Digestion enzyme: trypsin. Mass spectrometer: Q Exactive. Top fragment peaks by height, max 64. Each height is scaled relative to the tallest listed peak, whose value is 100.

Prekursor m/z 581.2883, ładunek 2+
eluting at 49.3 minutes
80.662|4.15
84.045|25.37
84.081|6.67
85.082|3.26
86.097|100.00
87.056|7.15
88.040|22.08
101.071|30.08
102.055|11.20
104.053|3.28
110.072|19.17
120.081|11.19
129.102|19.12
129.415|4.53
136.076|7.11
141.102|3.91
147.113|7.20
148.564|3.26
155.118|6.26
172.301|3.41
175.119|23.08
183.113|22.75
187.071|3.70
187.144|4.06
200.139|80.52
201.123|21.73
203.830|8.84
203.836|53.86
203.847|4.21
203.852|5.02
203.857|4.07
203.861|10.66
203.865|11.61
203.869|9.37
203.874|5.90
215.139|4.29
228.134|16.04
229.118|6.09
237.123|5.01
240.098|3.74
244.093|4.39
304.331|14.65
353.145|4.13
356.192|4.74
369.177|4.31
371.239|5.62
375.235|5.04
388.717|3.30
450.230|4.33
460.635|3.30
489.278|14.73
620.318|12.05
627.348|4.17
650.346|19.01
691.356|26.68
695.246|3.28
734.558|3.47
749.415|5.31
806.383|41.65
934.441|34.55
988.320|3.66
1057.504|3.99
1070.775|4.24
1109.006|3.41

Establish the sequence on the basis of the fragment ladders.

The precursor ion at m/z 581.2883 carries charge 2+, so its neutral mass is 1160.562 Da.

The y series is read from the C-terminus and starts from water plus a proton (19.018):
y1 175.119: +156.101 = R
y3 375.235: +200.116 = a gap consistent with L/I + S, or T + V
y4 489.278: +114.043 = N
y5 620.318: +131.040 = M
y6 691.356: +71.038 = A
y7 806.383: +115.027 = D
y8 934.441: +128.058 = Q
From the final y ion to the full peptide (MH+): 227.13 = a gap consistent with A + R, or L/I + N, or Q + V

Start at 1.007 (a proton) and follow the b series from the N-terminus:
b2 228.134: +227.127 = a gap consistent with A + R, or L/I + N, or Q + V
b3 356.192: +128.058 = Q

From these steps alone: {227.127}QDAMN{200.116}R.

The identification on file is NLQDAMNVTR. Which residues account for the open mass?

NL weighs 227.127, for the gap of 227.127.
VT weighs 200.116, for the gap of 200.116.
Its calculated mass is 1160.561 Da, and the precursor gives 1160.562.

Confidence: high
Annotated peaks: y1 at 175.119 | y3 at 375.235 | y4 at 489.278 | y5 at 620.318 | y6 at 691.356 | y7 at 806.383 | y8 at 934.441 | b2 at 228.134 | b3 at 356.192 | a1 at 87.056 | a2 at 200.139 | internal-VT-H2O at 183.113 | internal-DA at 187.071 | internal-VT at 201.123 | internal-QD at 244.093 | imm Q-NH3 at 84.045 | imm L/I at 86.097 | imm D at 88.040 | imm Q at 101.071 | imm M at 104.053